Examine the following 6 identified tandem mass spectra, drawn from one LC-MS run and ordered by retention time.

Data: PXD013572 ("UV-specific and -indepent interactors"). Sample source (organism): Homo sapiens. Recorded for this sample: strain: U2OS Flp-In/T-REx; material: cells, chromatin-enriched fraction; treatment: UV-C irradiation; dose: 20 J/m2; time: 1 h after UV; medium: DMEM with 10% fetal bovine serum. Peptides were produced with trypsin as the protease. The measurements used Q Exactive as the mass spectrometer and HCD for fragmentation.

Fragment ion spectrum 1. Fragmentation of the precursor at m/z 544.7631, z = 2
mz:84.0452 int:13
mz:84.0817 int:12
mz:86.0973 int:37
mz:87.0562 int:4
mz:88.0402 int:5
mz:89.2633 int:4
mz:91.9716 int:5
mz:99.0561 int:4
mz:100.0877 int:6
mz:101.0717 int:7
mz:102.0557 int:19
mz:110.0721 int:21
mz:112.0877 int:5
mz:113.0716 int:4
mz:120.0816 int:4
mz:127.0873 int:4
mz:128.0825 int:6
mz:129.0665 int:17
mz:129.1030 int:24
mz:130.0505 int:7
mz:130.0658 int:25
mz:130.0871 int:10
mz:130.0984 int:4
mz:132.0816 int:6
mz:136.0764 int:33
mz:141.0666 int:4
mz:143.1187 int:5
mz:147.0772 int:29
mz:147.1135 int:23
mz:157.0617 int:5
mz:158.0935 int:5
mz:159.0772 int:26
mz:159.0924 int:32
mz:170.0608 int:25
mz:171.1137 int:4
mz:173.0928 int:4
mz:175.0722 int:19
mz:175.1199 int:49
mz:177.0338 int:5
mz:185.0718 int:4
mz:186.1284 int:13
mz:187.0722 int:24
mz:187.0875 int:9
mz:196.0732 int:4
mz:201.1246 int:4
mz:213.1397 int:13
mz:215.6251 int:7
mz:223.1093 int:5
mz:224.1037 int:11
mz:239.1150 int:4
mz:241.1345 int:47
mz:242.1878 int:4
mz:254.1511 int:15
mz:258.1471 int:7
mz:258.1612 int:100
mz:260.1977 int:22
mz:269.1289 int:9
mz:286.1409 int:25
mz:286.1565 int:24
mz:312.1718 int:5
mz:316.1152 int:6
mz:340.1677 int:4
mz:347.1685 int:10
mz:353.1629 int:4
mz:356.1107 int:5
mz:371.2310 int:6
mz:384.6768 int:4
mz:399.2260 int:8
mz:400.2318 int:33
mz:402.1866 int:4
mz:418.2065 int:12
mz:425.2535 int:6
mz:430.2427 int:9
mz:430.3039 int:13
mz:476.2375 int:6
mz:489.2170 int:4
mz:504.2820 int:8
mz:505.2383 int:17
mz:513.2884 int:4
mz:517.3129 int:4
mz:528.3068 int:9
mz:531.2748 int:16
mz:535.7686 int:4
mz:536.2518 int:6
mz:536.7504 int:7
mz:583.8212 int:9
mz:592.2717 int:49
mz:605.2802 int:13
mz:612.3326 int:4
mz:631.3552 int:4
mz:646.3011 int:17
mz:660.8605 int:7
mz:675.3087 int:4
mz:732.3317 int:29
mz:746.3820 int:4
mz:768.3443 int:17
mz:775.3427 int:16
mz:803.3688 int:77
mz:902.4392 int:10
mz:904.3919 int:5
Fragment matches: y1 (147.1135), y3 (430.2427), y6 (803.3688), y6 2+ (402.1866), y7 (902.4392), b2 (286.1565), y1-H2O (129.1030), y1-NH3 (130.0871), a2 (258.1612), precursor-NH3 2+ (536.2518), Imm-E-H2O (84.0452), Imm-K-NH3 (84.0817), Imm-D (88.0402), Imm-E (102.0557), Imm-W (159.0924), precursor-NH3 2+ M+1 (536.7504)
Best candidate: WVDEEWPK
Conf.: probable, 90%

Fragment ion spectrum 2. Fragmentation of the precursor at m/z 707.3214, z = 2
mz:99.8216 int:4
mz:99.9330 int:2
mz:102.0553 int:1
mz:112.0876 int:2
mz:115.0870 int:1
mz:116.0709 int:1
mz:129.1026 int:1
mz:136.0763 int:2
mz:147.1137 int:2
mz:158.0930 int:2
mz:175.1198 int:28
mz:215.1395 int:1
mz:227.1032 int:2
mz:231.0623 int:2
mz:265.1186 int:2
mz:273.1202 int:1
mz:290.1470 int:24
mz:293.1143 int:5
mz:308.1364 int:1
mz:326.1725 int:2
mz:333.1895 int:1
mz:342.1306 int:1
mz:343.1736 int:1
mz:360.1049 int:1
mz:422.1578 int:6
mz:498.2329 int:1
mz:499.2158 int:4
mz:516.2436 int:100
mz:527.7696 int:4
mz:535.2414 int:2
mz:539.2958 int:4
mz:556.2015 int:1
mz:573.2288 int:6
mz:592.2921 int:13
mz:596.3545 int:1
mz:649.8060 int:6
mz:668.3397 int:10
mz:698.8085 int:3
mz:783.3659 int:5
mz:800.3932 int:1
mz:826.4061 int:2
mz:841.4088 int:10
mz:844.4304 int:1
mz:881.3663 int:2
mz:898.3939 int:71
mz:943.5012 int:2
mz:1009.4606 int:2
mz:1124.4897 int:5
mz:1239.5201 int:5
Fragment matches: y1 (175.1198), y2 (290.1470), y4 (516.2436), y7 (841.4088), y9 2+ (527.7696), y10 2+ (592.2921), y11 2+ (649.8060), b2 (231.0623), b3 (360.1049), b5 (573.2288), b7 (783.3659), b8 (898.3939), b10 (1124.4897), b11 (1239.5201), y1-NH3 (158.0930), y2-NH3 (273.1202), y4-H2O (498.2329), y4-NH3 (499.2158), b5-NH3 (556.2015), b8-NH3 (881.3663), precursor-NH3 2+ (698.8085), int(PE) (227.1032), int(PLD) (326.1725), int(DPE) (342.1306), int(EGR) (343.1736), Imm-E (102.0553), Imm-R-NH3 (112.0876)
Best candidate: DDEGRPLDPEDR
Conf.: confident, 99%

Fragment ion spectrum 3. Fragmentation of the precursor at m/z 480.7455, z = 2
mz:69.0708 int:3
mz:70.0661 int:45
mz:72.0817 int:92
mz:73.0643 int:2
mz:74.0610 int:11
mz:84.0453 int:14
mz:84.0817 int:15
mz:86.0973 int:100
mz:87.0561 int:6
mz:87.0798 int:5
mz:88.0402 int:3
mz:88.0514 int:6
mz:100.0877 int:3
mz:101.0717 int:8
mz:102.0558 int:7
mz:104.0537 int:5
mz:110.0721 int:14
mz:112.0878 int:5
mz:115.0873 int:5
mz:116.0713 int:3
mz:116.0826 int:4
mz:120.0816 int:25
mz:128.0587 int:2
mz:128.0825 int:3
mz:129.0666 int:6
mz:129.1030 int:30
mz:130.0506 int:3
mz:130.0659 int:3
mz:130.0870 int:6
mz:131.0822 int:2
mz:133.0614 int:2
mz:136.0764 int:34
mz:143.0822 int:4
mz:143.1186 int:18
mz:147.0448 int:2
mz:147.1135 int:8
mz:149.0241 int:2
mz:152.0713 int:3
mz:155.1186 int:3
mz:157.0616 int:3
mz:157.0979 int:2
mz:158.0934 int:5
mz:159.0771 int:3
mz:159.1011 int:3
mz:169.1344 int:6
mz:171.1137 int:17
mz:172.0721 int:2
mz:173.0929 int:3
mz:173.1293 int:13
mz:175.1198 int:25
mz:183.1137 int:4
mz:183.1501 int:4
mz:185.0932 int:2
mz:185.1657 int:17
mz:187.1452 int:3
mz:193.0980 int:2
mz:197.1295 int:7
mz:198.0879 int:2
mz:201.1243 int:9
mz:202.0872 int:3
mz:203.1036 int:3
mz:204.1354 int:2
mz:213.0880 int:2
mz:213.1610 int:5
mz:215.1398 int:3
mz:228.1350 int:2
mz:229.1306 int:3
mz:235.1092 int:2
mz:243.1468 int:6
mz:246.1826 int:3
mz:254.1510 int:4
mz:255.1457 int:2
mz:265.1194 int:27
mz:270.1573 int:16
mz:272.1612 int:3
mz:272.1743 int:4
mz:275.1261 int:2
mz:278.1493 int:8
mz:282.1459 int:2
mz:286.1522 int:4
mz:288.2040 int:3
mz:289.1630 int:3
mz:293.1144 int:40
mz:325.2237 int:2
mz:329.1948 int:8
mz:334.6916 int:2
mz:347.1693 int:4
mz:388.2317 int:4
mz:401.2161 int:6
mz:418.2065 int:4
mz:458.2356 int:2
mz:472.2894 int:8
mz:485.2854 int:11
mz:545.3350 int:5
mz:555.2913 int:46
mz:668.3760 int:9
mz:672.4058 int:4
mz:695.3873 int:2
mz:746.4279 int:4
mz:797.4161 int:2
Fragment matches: y1 (175.1198), y2 (272.1743), y3 (329.1948), y4 (458.2356), y5 (555.2913), y5 2+ (278.1493), y6 (668.3760), y6 2+ (334.6916), y7 (797.4161), b2 (293.1144), y1-NH3 (158.0934), y2-NH3 (255.1457), a2 (265.1194), Imm-P (70.0661), Imm-E-H2O (84.0453), Imm-L/I (86.0973), Imm-E (102.0558), Imm-R-NH3 (112.0878), Imm-Y (136.0764)
Best candidate: YEIPEGPR
Conf.: confident, 99%

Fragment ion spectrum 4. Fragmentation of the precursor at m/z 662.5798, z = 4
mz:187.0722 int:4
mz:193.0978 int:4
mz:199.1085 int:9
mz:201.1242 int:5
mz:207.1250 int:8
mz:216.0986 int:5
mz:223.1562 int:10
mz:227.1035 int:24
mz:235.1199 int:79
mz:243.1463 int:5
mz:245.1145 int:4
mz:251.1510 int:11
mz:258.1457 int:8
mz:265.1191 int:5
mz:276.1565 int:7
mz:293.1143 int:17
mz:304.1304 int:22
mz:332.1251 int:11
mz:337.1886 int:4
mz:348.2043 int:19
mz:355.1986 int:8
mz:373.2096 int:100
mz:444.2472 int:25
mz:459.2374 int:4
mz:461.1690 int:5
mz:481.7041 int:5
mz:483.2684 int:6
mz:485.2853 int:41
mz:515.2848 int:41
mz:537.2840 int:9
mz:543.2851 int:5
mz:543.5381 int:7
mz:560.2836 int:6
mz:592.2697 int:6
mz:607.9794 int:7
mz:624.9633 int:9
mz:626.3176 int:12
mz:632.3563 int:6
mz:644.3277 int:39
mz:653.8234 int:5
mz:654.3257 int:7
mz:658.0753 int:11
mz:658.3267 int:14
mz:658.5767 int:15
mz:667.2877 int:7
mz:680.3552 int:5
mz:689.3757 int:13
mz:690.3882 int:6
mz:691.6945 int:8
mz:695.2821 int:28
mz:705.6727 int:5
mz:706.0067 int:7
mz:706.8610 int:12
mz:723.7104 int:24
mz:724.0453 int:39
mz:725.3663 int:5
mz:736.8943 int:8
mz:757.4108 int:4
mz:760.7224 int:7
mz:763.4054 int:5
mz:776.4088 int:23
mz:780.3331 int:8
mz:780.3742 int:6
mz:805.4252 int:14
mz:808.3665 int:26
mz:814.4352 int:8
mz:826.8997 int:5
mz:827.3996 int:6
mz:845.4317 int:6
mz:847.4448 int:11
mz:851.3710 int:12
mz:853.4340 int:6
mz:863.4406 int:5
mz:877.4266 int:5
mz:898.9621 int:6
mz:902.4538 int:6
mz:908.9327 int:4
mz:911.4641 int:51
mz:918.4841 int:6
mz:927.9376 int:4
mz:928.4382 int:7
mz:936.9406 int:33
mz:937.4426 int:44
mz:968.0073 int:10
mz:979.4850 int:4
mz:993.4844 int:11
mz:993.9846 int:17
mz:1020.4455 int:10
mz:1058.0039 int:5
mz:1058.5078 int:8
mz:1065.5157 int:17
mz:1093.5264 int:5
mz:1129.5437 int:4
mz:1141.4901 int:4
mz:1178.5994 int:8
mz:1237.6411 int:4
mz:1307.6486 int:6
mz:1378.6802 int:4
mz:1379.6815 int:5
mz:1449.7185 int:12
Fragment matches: y2 (276.1565), y3 (373.2096), y4 (444.2472), y5 (515.2848), y5 2+ (258.1457), y6 (644.3277), y7 (757.4108), y8 (814.4352), y12 2+ (680.3552), y13 2+ (736.8943), y14 2+ (805.4252), y14 3+ (537.2840), y16 2+ (911.4641), y16 3+ (607.9794), y17 2+ (968.0073), y19 3+ (723.7104), b2 (187.0722), y3-H2O (355.1986), y6-H2O (626.3176), y16-H2O 2+ (902.4538), b3-H2O (332.1251), b4-H2O (461.1690), b6-H2O (695.2821), b7-H2O (808.3665), b9-H2O (1020.4455), b14-H2O 2+ (826.8997), b16-H2O 2+ (936.9406), b17-H2O 2+ (993.4844), b18-H2O 2+ (1058.0039), b19-H2O 2+ (1093.5264), b20-NH3 2+ (1129.5437), precursor-H2O 4+ (658.0753), precursor-NH3 4+ (658.3267), int(EP-CO) (199.1085), int(PH-CO) (207.1250), int(HI-CO) (223.1562), int(EP) (227.1035), int(PH) (235.1199), int(HI) (251.1510), int(YE-CO) (265.1191), int(YE) (293.1143), int(PHI) (348.2043), int(PHIPD) (560.2836), precursor-NH3 4+ M+1 (658.5767), y19 3+ M+1 (724.0453), b14-H2O 2+ M+1 (827.3996), b16-H2O 2+ M+1 (937.4426), b17-H2O 2+ M+1 (993.9846), b18-H2O 2+ M+1 (1058.5078)
Best candidate: EGYEPHIPDHLRPEYGLEAAPEK
Conf.: confident, 99%

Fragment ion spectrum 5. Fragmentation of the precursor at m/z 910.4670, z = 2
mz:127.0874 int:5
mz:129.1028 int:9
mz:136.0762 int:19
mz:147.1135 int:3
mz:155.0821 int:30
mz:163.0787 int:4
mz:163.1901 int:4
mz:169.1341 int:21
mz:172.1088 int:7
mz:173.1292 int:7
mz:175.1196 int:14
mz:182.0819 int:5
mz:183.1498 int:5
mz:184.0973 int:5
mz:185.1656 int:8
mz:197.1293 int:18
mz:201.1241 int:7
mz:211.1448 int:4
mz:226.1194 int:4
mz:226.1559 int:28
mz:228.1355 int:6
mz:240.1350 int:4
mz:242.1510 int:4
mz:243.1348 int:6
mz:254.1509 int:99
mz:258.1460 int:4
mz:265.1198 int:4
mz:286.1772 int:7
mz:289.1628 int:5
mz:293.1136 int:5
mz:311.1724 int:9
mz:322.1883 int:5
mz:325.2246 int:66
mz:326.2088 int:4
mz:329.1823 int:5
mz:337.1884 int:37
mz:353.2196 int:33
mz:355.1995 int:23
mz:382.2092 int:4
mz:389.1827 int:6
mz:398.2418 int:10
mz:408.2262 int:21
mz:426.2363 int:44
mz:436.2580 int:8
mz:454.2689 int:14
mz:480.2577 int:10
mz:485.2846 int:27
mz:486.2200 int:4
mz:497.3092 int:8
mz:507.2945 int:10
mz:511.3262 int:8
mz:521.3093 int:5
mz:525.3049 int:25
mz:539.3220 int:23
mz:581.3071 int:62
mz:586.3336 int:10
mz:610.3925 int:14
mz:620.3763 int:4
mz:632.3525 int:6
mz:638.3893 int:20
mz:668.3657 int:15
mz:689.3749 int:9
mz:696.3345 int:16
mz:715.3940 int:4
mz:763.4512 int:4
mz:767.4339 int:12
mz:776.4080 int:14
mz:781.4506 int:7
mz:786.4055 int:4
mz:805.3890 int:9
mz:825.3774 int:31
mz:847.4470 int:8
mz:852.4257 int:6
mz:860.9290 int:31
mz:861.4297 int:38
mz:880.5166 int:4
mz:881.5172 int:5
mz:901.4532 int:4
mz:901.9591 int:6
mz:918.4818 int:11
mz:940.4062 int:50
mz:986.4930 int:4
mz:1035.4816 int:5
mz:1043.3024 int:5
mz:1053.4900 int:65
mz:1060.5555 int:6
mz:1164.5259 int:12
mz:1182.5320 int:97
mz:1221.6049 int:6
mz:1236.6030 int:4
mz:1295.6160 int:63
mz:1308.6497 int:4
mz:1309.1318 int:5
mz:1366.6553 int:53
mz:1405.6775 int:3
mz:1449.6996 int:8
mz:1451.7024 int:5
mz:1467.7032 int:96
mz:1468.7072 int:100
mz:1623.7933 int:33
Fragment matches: y1 (175.1196), y2 (322.1883), y4 (480.2577), y5 (581.3071), y6 (696.3345), y7 (825.3774), y8 (940.4062), y9 (1053.4900), y10 (1182.5320), y11 (1295.6160), y12 (1366.6553), y13 (1467.7032), y15 (1623.7933), y16 2+ (860.9290), b2 (197.1293), b3 (254.1509), b4 (353.2196), b5 (454.2689), b6 (525.3049), b7 (638.3893), b8 (767.4339), b9 (880.5166), y9-H2O (1035.4816), y10-H2O (1164.5259), y13-H2O (1449.6996), b5-H2O (436.2580), b6-H2O (507.2945), b7-H2O (620.3763), b12-H2O (1221.6049), a2 (169.1341), a3 (226.1559), a4 (325.2246), a6 (497.3092), a7 (610.3925), precursor-H2O 2+ (901.4532), int(PG-CO) (127.0874), int(PG) (155.0821), int(VT-CO) (173.1292), int(VT) (201.1241), int(GVT-H2O) (240.1350), int(IE) (243.1348), int(GVT) (258.1460), int(TAI) (286.1772), int(GVTA) (329.1823), int(PGVT) (355.1995), int(PGVTA) (426.2363), int(PGVTAI) (539.3220), y16 2+ M+1 (861.4297), b9 M+1 (881.5172), precursor-H2O 2+ M+1 (901.9591), y13 M+1 (1468.7072)
Best candidate: VPGVTAIELDEDTGTFR
Conf.: confident, 99%

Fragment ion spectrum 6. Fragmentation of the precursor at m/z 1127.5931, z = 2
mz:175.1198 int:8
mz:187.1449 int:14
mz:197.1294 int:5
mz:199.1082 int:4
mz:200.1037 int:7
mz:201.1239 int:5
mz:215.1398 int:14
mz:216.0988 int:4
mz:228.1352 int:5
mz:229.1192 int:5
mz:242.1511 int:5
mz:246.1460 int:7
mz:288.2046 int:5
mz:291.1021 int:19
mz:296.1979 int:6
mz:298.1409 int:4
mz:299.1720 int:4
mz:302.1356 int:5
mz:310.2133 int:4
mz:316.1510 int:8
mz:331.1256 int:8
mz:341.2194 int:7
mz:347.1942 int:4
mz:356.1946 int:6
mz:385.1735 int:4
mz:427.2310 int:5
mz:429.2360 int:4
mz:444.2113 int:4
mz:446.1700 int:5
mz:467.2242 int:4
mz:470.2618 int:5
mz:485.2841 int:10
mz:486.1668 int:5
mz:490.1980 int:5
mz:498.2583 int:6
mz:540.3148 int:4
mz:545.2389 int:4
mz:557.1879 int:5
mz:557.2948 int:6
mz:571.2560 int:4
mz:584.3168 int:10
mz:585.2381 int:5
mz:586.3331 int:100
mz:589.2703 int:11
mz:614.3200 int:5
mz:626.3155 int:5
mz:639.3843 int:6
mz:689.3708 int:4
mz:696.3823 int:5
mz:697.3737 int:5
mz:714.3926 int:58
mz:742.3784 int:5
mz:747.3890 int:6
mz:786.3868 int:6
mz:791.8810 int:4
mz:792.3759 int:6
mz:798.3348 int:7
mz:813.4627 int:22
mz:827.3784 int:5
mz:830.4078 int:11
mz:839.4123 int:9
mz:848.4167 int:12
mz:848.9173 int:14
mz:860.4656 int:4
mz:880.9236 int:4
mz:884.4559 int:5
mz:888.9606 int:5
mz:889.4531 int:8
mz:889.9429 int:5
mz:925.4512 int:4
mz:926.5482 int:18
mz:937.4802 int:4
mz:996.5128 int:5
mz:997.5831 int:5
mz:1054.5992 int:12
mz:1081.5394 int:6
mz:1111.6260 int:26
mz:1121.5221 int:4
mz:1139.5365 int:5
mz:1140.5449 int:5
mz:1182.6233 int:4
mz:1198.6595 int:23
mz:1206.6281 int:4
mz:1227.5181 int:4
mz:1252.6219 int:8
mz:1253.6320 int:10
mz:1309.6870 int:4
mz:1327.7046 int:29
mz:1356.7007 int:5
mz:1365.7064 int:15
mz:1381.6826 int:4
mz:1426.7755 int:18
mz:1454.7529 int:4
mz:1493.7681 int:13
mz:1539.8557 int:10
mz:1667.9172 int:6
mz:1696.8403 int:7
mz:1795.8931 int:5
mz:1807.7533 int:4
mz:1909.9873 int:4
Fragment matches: y2 (246.1460), y3 (347.1942), b2 (201.1239), b3 (316.1510), b4 (429.2360), b5 (557.2948), b11 (1252.6219), b12 (1365.7064), b13 (1493.7681), b13 2+ (747.3890), b15 2+ (848.4167), y2-H2O (228.1352), y2-NH3 (229.1192), y11-NH3 2+ (626.3155), b3-H2O (298.1409), b15-H2O 2+ (839.4123), b18-NH3 2+ (996.5128), b15 2+ M+1 (848.9173), b11 M+1 (1253.6320)
Best candidate: LSDLQTQLSHEIQSDVLTIN
Conf.: probable, 90%